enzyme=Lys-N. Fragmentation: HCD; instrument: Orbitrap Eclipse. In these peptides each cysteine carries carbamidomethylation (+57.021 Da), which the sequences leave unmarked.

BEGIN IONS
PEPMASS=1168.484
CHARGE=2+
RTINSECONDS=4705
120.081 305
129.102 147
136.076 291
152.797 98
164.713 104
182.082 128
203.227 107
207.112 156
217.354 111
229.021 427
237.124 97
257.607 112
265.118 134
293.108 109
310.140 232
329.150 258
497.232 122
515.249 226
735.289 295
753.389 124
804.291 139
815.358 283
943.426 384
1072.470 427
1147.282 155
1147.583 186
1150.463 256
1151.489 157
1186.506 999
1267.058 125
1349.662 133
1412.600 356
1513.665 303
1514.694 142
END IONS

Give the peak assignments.
182.08 = y1 +Y, 329.15 = y2 +F, 1150.46 = y9, 515.25 = b5, 815.36 = b7 +NW, 943.43 = b8 +Q, 1072.47 = b9 +E, 1186.51 = b10 +N, 1412.60 = b12 +PE, 1513.67 = b13 +T, 497.23 = b5-H2O, 237.12 = int. TY-CO, 265.12 = int. TY, 735.29 = int. PETYED, 120.08 = imm F, 136.08 = imm Y

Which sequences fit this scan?
1) KEAGENWQENPETYEDSFY [near certain, 99%]

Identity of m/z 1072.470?
The signal at m/z 1072.470 corresponds to b9, namely the first 9 residues (KEAGENWQE), charge 1+.